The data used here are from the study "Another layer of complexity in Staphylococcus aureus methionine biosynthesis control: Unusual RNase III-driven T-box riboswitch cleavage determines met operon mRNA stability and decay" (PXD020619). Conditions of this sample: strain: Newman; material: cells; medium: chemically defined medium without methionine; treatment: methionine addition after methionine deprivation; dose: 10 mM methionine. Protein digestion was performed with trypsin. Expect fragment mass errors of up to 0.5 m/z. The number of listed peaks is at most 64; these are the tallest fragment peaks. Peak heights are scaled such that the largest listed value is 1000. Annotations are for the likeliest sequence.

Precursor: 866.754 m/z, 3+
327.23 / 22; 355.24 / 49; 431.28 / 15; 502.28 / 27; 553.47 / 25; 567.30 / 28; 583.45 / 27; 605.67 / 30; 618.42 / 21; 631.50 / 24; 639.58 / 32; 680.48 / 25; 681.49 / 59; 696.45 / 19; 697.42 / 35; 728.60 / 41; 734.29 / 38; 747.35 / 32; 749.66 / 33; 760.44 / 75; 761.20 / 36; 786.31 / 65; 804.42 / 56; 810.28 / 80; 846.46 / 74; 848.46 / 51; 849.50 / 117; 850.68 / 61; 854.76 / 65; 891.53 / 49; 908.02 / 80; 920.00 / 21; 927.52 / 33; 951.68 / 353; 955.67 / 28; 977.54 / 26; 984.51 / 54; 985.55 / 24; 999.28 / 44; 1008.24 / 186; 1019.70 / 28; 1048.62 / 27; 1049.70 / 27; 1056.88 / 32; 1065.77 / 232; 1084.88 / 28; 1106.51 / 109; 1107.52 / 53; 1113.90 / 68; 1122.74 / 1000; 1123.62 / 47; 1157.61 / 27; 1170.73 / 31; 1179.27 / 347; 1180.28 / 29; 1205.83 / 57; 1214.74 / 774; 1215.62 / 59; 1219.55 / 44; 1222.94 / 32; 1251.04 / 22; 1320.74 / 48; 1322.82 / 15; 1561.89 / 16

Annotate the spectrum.
431.28 y3 +FEK[+8.0142], 502.28 y4 +A, 760.44 y6 +EE, 891.53 y7 +M, 1019.70 y8 +Q, 1106.51 y9 +S, 1219.55 y10 +I, 1320.74 y11 +T, 908.02 y15(2+), 951.68 y16(2+) +S, 1008.24 y17(2+) +I, 1065.77 y18(2+) +D, 1122.74 y19(2+) +N, 1179.27 y20(2+) +I, 1214.74 y21(2+) +A, 810.28 y21(3+), 355.24 b4, 697.42 b7 +NDI, 583.45 b11(2+), 854.76 b16(2+), 920.00 b17(2+) +M, 984.51 b18(2+) +E, 680.48 b7-17, 1561.89 b15-18, 1107.52 y9+i

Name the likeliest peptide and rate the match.
AVAINDISDEHITISQMEEAFEK[+8.0142]
Estimated probability: 0.99
Next best: none found

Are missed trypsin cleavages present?
Zero missed sites.